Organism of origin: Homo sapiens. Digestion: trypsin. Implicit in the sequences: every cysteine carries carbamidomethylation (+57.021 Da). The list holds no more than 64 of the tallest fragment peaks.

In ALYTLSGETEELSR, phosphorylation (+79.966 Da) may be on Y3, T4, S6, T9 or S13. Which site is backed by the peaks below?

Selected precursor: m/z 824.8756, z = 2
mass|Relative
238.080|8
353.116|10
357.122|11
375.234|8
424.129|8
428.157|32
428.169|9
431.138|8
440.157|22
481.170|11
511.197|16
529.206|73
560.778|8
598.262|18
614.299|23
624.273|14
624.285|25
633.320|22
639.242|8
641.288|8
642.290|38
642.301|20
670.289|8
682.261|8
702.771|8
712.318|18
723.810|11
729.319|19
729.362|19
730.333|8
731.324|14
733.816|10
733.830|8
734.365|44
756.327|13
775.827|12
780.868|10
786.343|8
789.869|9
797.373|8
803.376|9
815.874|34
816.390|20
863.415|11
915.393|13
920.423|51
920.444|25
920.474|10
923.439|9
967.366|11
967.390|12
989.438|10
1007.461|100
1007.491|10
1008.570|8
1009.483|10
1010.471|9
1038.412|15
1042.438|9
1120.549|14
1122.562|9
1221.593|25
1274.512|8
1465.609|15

Modification site Y3, peptide ALY(ph)TLSGETEELSR. The assignment to Y3 agrees with b3 at 428.157 and y11 at 1221.593, while the assignment to T4 does not. Evidence: b3 at 428.157, b4 at 529.206 and y9 at 1007.461. Fits Y3. Does not fit S6. Putting the modification on Y3 matches b4 at 529.206, y8 at 920.423 and y9 at 1007.461; putting it on T9 does not.

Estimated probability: 99%
Interpreted peaks: internal LY(ph) at 357.122, y3 at 375.234, b3 at 428.157, b4-H2O at 511.197, b4 at 529.206, y10²⁺ at 560.778, b5-H2O at 624.285, y5 at 633.320, b5 at 642.290, y12-H2O²⁺ at 723.810, b6 at 729.319, y6 at 734.365, b7 at 786.343, precursor-H2O²⁺ at 815.874, y7 at 863.415, b8 at 915.393, y8 at 920.423, y9 at 1007.461, y10 at 1120.549, y11 at 1221.593, b11 at 1274.512